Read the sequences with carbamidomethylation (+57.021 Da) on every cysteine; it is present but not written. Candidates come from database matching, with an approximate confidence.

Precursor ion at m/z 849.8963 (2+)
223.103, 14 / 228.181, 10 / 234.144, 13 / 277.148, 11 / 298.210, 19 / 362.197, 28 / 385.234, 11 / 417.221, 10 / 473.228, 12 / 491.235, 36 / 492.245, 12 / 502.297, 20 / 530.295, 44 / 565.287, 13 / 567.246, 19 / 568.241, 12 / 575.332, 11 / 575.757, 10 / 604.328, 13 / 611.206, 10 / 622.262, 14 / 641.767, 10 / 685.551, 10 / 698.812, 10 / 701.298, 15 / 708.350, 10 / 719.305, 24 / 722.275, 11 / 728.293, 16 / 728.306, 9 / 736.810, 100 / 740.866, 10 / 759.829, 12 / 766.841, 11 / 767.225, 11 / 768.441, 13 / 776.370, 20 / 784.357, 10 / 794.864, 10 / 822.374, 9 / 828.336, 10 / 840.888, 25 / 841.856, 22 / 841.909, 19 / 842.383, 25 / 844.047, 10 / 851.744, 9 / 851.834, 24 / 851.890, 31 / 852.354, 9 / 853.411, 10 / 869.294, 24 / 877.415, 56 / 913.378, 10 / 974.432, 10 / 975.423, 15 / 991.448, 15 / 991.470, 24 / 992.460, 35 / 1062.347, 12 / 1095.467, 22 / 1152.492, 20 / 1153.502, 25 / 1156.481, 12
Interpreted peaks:
234.144	y2
298.210	b3
362.197	y4
385.234	b4
473.228	y5-H2O
491.235	y5
530.295	b5-H2O
567.246	y11-H2O²⁺
604.328	y6
701.298	y13²⁺
708.350	b6
728.306	y14-NH3²⁺
736.810	y14²⁺
776.370	y8
784.357	y15-H2O²⁺
822.374	b7
840.888	p-H2O²⁺
877.415	y9
974.432	y10-NH3
991.470	y10
1095.467	b10
Best hit: LIASYCNTGDIEGASK
Assignment confidence: firm
Other candidates: none
Modified residues: only the fixed ones; Calculated monoisotopic mass: 1697.7931 Da; Intensity explained: 44%; Residues the ladder does not order: Y5-C6, G9-D10, G13-A14, S15-K16

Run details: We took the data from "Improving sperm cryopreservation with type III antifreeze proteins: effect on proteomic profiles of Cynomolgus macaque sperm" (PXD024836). Sample conditions: organism: Macaca fascicularis; material: sperm. The digestion used trypsin. Instrument of acquisition: timsTOF Pro.